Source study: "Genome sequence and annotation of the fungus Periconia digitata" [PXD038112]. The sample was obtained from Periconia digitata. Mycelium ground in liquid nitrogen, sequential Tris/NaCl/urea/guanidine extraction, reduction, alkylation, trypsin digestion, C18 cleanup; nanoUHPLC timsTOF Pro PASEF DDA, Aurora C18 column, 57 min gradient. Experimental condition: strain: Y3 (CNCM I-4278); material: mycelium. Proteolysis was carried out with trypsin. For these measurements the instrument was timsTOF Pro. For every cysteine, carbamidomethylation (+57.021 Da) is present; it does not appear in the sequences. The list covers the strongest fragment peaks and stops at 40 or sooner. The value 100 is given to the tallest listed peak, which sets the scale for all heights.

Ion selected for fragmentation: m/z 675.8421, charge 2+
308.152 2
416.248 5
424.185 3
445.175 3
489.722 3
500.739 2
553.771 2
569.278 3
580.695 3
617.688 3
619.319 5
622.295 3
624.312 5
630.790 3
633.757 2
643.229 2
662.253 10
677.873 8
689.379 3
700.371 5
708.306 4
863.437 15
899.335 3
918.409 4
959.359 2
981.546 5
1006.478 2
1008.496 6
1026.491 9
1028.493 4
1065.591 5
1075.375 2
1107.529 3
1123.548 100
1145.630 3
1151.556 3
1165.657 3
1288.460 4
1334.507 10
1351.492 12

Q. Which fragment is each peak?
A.
- 308.152: b3-NH3
- 416.248: y4
- 424.185: internal PYY
- 553.771: y9-NH3^2+
- 700.371: y6
- 708.306: internal PYYFH
- 863.437: y7
- 918.409: b7-NH3
- 1008.496: y8-H2O
- 1026.491: y8
- 1123.548: y9

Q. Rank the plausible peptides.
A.
1) NLPYYFHPATK, 0.99

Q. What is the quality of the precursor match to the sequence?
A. Error in ppm: -5.3 (calculated m/z 675.8457).

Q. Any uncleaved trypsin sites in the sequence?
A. None present.

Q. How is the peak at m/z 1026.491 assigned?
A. It is y8 at m/z 1026.491: the last 8 residues (YYFHPATK), charge 1+.